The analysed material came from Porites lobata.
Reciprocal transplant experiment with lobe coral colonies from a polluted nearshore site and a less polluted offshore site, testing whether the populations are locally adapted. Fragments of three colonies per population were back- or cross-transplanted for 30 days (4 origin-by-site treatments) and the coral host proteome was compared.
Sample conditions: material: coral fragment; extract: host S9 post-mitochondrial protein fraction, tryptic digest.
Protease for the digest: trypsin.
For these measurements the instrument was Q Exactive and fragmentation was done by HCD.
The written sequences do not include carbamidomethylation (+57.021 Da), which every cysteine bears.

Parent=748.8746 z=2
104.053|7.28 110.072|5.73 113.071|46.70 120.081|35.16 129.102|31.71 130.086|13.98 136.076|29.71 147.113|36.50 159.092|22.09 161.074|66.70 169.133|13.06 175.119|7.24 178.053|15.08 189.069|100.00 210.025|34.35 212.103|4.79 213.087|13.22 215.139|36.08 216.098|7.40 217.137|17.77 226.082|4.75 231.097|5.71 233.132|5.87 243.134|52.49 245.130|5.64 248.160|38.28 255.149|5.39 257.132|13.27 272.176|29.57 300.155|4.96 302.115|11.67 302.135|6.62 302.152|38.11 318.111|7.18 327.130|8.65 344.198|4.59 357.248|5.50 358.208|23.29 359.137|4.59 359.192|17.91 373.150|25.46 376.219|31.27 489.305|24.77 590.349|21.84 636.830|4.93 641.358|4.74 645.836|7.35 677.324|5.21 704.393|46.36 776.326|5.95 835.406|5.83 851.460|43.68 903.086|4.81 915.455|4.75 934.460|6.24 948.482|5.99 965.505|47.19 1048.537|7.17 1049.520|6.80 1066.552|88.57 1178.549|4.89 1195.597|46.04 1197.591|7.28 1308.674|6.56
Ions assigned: immonium M 104.053, immonium F 120.081, y1-H2O 129.102, y1-NH3 130.086, y1 147.113, a2 161.074, b2 189.069, ET-H2O internal 213.087, TL internal 215.139, TN internal 216.098, ML-CO internal 217.137, ET internal 231.097, LE internal 243.134, ML internal 245.130, y2 248.160, b3 302.152, y3-H2O 358.208, y3-NH3 359.192, y3 376.219, y4 489.305, y5 590.349, y11-H2O++ 645.836, y6 704.393, b7-NH3 776.326, y7 851.460, y8-NH3 948.482, y8 965.505, y9-H2O 1048.537, y9-NH3 1049.520, y9 1066.552, y10 1195.597, y11 1308.674
Possible identities:
1) GMLETNFNTLQTK: 99%
PTMs: none | Chemical formula: C64H105N17O22S | Intensity explained: 72% | Bond coverage: 11 of 12 | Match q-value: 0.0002 | Protein: Alpha-actinin (PLOB_00047588, A0ABN8PTB9) | Protein positions: 329-341 | Observed mass: 1495.735 Da